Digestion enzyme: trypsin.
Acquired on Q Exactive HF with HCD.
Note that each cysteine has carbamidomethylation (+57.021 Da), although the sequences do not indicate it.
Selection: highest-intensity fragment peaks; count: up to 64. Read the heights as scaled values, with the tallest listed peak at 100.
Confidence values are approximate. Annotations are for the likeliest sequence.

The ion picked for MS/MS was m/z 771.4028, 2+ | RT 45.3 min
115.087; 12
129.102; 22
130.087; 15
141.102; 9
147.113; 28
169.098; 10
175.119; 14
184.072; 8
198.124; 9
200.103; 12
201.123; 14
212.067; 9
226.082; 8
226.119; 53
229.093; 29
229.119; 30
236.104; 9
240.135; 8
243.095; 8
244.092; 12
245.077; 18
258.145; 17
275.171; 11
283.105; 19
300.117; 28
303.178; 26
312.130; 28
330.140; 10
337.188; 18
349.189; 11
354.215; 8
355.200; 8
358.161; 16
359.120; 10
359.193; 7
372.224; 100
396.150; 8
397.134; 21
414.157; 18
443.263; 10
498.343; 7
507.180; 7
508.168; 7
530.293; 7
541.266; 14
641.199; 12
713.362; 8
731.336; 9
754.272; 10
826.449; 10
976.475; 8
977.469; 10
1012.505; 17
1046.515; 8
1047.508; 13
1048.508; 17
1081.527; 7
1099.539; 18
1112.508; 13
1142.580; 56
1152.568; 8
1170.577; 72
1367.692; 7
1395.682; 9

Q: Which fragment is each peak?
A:
129.10: y1-H2O
130.09: y1-NH3
147.11: y1
200.10: b2
258.15: y2-NH3
275.17: y2
354.22: y3-H2O
355.20: y3-NH3
358.16: int(DEL)
372.22: y3
443.26: y4
530.29: y5
541.27: b10-H2O^2+
713.36: b6
826.45: b7
1012.51: b9
1081.53: b10-H2O
1099.54: b10
1142.58: a11
1152.57: b11-H2O
1170.58: b11
1367.69: a13
1395.68: b13

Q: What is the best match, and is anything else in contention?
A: AQIRDELGESAPQK
Conf.: confident
Other contenders: none